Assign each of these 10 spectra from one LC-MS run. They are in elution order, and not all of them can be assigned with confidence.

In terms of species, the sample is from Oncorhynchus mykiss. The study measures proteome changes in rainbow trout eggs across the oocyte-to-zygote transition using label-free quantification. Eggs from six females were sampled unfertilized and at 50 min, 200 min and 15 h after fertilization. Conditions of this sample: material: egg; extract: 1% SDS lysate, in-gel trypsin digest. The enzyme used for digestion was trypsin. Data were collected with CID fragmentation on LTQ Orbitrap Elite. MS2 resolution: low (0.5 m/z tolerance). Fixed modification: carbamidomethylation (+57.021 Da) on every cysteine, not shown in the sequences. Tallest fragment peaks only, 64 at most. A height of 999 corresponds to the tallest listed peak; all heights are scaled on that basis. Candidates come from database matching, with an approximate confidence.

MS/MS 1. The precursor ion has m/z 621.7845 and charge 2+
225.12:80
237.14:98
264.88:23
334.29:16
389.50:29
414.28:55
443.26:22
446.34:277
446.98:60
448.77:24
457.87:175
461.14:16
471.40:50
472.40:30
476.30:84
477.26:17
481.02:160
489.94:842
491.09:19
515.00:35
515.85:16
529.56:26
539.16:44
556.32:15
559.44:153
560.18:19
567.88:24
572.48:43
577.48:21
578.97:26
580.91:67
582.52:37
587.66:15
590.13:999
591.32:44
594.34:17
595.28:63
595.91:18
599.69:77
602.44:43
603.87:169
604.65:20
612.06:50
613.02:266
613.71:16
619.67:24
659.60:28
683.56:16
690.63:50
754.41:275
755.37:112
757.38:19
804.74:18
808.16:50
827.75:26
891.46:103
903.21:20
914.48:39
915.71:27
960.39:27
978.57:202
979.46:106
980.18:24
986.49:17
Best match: TYSHMM[+15.9949]SLTR
Match confidence: 0.65
Lower-ranked matches: TYSHM[+15.9949]MSLTR 0.30
The fragments leave the site open.
Fragment assignments (top candidate): 237.14 (a2) | 446.34 (y7++) | 476.30 (y4) | 477.26 (y4 13C) | 481.02 (y8-H2O++) | 489.94 (y8++) | 613.02 (parent-H2O++) | 754.41 (y6) | 755.37 (y6 13C) | 891.46 (y7) | 960.39 (y8-H2O) | 978.57 (y8) | 979.46 (y8 13C)

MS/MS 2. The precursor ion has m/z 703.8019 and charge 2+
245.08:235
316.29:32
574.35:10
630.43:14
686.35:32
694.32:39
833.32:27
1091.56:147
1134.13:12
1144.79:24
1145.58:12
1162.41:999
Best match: VITM[+15.9949]NEEEEAPE
Match confidence: 0.90
Precursor mass error: -1.9 ppm | Share of listed intensity explained: 94% | Cleavages seen: 3 of 11 | Peptide ends: one end was not made by the enzyme
Fragment assignments: 245.08 (y2) | 316.29 (y3) | 574.35 (y5) | 686.35 (b6-H2O) | 833.32 (b7) | 1091.56 (b9) | 1162.41 (b10)

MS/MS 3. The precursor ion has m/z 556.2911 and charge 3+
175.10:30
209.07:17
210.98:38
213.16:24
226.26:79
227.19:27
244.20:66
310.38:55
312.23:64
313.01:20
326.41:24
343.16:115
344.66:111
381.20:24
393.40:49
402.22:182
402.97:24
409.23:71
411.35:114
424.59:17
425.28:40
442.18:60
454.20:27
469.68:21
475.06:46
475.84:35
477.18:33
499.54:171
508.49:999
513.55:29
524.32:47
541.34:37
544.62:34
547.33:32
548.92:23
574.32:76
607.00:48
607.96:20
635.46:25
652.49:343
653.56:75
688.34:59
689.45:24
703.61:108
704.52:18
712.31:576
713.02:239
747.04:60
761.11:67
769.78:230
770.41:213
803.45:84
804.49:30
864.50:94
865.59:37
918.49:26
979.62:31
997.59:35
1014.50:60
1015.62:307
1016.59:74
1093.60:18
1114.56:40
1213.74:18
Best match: KDPIVVPDN[+0.9840]NYVHR
Match confidence: 0.95
Precursor mass error: +2.4 ppm | Share of listed intensity explained: 72% | Cleavages seen: 12 of 13
Fragment assignments: 175.10 (y1) | 226.26 (b2-H2O) | 244.20 (b2) | 312.23 (y2) | 344.66 (y5++) | 402.22 (y6++) | 411.35 (y3) | 454.20 (b4) | 499.54 (y8-H2O++) | 508.49 (y8++) | 547.33 (b10++) | 574.32 (y4) | 635.46 (b6-NH3) | 652.49 (b6) | 653.56 (b6 13C) | 688.34 (y5) | 689.45 (y5 13C) | 703.61 (y12-H2O++) | 712.31 (y12++) | 747.04 (b13++) | 769.78 (y13++) | 803.45 (y6) | 804.49 (y6 13C) | 864.50 (b8) | 865.59 (b8 13C) | 918.49 (y7) | 979.62 (b9) | 1015.62 (y8) | 1016.59 (y8 13C) | 1093.60 (b10) | 1114.56 (y9) | 1213.74 (y10)

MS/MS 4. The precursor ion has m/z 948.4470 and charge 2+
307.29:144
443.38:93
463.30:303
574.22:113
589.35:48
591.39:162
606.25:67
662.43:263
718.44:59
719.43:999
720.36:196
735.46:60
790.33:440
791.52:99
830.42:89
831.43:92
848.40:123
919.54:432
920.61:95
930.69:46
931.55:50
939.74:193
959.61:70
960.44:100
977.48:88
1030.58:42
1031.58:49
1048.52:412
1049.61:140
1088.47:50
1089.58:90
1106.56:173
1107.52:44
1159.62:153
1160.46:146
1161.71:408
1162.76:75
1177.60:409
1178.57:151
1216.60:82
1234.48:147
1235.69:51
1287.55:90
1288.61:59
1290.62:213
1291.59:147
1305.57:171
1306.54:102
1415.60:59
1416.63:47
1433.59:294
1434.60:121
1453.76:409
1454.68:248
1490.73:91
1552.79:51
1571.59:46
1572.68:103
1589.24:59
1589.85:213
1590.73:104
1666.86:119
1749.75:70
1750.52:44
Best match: TQNVYELQ[+0.9840]EAGAQGVCK
Match confidence: 0.99
Precursor mass error: +3.4 ppm | Share of listed intensity explained: 92% | Cleavages seen: 15 of 16
Fragment assignments: 307.29 (y2) | 443.38 (b4) | 463.30 (y4) | 589.35 (b5-NH3) | 591.39 (y5) | 606.25 (b5) | 662.43 (y6) | 719.43 (y7) | 720.36 (y7 13C) | 735.46 (b6) | 790.33 (y8) | 791.52 (y8 13C) | 830.42 (b7-H2O) | 831.43 (b7-NH3) | 848.40 (b7) | 919.54 (y9) | 920.61 (y9 13C) | 939.74 (parent-H2O++) | 959.61 (b8-H2O) | 960.44 (b8-NH3) | 977.48 (b8) | 1030.58 (y10-H2O) | 1031.58 (y10-NH3) | 1048.52 (y10) | 1049.61 (y10 13C) | 1088.47 (b9-H2O) | 1089.58 (b9-NH3) | 1106.56 (b9) | 1107.52 (b9 13C) | 1159.62 (b10-H2O) | 1161.71 (y11) | 1162.76 (y11 13C) | 1177.60 (b10) | 1178.57 (b10 13C) | 1216.60 (b11-H2O) | 1234.48 (b11) | 1287.55 (b12-H2O) | 1290.62 (y12) | 1291.59 (y12 13C) | 1305.57 (b12) | 1306.54 (b12 13C) | 1415.60 (b13-H2O) | 1433.59 (b13) | 1434.60 (b13 13C) | 1453.76 (y13) | 1454.68 (y13 13C) | 1490.73 (b14) | 1552.79 (y14) | 1589.85 (b15) | 1590.73 (b15 13C) | 1666.86 (y15) | 1749.75 (b16)

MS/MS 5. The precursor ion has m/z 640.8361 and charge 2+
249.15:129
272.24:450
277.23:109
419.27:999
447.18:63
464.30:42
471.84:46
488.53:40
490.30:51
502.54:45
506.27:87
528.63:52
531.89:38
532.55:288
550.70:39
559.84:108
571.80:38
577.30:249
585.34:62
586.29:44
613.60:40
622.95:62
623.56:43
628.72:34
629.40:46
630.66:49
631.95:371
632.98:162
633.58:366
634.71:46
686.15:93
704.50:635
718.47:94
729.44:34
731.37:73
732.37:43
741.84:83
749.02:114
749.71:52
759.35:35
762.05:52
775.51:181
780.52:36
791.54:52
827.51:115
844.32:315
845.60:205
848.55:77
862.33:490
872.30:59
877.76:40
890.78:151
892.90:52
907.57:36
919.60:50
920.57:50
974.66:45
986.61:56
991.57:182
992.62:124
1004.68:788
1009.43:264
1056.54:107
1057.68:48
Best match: YINDAATLFPR
Match confidence: 0.85
Lower-ranked matches: YINDAATIFPR 0.10
The I/L forms fit the peaks equally well.
Precursor mass error: +1.2 ppm | Share of listed intensity explained: 68% | Cleavages seen: 8 of 10 | Peptide ends: one end was not made by the enzyme
Fragment assignments (top candidate): 249.15 (a2) | 272.24 (y2) | 277.23 (b2) | 419.27 (y3) | 506.27 (b4) | 532.55 (y4) | 577.30 (b5) | 631.95 (parent-H2O++) | 633.58 (y5) | 634.71 (y5 13C) | 704.50 (y6) | 731.37 (b7-H2O) | 775.51 (y7) | 845.60 (b8-NH3) | 862.33 (b8) | 890.78 (y8) | 986.61 (y9-H2O) | 991.57 (b9-H2O) | 1004.68 (y9) | 1009.43 (b9)

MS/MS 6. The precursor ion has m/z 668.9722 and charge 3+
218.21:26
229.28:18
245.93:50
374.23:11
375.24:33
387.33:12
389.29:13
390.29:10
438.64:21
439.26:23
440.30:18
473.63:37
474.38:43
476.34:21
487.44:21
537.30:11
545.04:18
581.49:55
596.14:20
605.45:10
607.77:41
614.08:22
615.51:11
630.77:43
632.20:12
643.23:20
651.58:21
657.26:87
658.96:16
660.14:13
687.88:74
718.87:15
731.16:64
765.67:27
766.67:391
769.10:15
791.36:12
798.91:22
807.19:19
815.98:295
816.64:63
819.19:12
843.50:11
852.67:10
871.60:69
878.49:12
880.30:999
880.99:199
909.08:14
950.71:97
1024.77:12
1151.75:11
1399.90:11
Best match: NMQ[+0.9840]VASFTYSHMMSLTR
Match confidence: 0.45
Lower-ranked matches: N[+0.9840]MQVASFTYSHMMSLTR 0.10
The fragments leave the site open.
Fragment assignments (top candidate): 218.21 (a2) | 245.93 (b2) | 375.24 (b3) | 474.38 (b4) | 476.34 (y4) | 614.08 (y10++) | 731.16 (y12++) | 765.67 (b13++) | 766.67 (y13++) | 815.98 (y14++) | 871.60 (y15-H2O++) | 880.30 (y15++ or b8)

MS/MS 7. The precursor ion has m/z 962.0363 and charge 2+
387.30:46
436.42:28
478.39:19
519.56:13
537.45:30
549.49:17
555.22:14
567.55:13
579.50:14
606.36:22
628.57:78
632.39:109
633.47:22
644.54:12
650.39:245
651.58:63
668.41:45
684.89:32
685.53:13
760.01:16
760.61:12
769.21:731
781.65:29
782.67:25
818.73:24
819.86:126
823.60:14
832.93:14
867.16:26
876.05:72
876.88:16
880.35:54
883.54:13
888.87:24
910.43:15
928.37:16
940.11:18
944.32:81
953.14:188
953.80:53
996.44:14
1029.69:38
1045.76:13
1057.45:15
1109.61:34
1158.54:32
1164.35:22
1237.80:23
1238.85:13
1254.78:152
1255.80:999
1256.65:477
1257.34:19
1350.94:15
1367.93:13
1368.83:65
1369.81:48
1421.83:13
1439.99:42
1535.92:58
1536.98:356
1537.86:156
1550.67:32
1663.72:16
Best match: ATLTPALPETFHAAQ[+0.9840]LLK
Match confidence: 0.98
Precursor mass error: +3.5 ppm | Share of listed intensity explained: 77% | Cleavages seen: 8 of 17
Fragment assignments: 387.30 (b4) | 537.45 (b6-H2O) | 628.57 (y11++) | 650.39 (b7-H2O) | 651.58 (b7-H2O 13C) | 668.41 (b7) | 684.89 (y12++) | 769.21 (y14++) | 781.65 (y7) | 819.86 (y15++) | 867.16 (y16-H2O++) | 876.05 (y16++) | 953.14 (parent-H2O++) | 1029.69 (y9) | 1237.80 (y11-H2O) | 1238.85 (y11-H2O 13C) | 1255.80 (y11) | 1256.65 (y11 13C) | 1368.83 (y12) | 1369.81 (y12 13C) | 1439.99 (y13) | 1536.98 (y14) | 1537.86 (y14 13C)

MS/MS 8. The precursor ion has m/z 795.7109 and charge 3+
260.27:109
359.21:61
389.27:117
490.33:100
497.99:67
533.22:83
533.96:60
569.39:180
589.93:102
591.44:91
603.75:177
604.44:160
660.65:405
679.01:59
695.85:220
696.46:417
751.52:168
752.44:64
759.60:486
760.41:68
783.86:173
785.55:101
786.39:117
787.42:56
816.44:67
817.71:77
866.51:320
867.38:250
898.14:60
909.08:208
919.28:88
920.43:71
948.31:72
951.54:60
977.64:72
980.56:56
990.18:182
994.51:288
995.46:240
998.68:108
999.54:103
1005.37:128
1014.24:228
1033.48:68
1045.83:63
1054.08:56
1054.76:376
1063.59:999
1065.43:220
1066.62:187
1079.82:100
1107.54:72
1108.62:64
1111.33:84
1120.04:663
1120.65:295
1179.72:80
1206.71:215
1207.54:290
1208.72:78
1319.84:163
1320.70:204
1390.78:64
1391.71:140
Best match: INMPLSCYQ[+0.9840]VLAQDCTTELK
Match confidence: 0.70
Lower-ranked matches: INMPLSCYQVLAQ[+0.9840]DCTTELK 0.15
The fragments leave the site open.
Fragment assignments (top candidate): 260.27 (y2) | 359.21 (b3) | 389.27 (y3) | 490.33 (y4) | 497.99 (y8++) | 533.22 (y9++) | 569.39 (b5) | 589.93 (y10++) | 591.44 (y5) | 604.44 (b10++) | 660.65 (b11++) | 696.46 (b12++) | 751.52 (y6) | 752.44 (y6 13C) | 785.55 (y13++) | 816.44 (b7) | 866.51 (y7) | 898.14 (b15++) | 909.08 (y15++) | 951.54 (a8) | 990.18 (b17-H2O++) | 994.51 (y8) | 1014.24 (y17++) | 1054.76 (b18-H2O++) | 1063.59 (b18++) | 1065.43 (y9) | 1066.62 (y9 13C) | 1079.82 (y18++) | 1111.33 (b19-H2O++) | 1120.04 (b19++) | 1207.54 (b10) | 1208.72 (b10 13C) | 1320.70 (b11) | 1391.71 (b12)

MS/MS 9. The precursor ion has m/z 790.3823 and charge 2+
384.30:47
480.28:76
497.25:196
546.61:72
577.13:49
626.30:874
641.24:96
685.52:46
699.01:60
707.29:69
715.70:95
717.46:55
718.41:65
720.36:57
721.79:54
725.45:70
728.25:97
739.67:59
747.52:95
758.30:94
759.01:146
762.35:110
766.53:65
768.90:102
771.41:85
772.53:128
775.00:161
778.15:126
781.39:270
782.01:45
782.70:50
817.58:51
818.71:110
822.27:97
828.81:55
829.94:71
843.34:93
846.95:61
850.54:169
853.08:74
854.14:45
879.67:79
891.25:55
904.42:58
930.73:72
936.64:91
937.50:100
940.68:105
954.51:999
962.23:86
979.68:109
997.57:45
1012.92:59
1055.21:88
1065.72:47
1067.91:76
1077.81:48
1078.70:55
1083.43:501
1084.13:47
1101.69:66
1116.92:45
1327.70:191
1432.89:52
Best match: LGVNLPCSLPFESM[+15.9949]
Match confidence: 0.75
Fragment assignments: 384.30 (b4) | 480.28 (b5-NH3) | 497.25 (b5) | 626.30 (y5) | 781.39 (parent-H2O++) | 937.50 (b9-NH3) | 954.51 (b9) | 1083.43 (y9) | 1327.70 (b12)

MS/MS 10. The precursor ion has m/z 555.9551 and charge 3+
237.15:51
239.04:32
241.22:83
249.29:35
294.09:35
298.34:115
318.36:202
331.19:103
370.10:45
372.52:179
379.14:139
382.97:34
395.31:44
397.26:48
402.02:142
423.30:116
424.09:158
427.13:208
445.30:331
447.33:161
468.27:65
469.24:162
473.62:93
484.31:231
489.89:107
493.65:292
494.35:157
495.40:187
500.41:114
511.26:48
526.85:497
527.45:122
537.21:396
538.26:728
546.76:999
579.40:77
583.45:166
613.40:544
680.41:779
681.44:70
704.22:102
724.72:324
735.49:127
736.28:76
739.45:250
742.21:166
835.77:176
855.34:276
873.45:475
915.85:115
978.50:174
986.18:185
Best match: VASSETINAIWAEFK
Match confidence: 0.99
Precursor mass error: +1.5 ppm | Share of listed intensity explained: 37% | Cleavages seen: 8 of 14
Fragment assignments: 294.09 (y2) | 397.26 (y6++) | 402.02 (b8++) | 423.30 (y3) | 489.89 (y8++) | 493.65 (b10++) | 494.35 (y4) | 546.76 (y9++) | 613.40 (b12-H2O++) | 680.41 (y5) | 681.44 (y5 13C) | 873.45 (b9) | 978.50 (y8)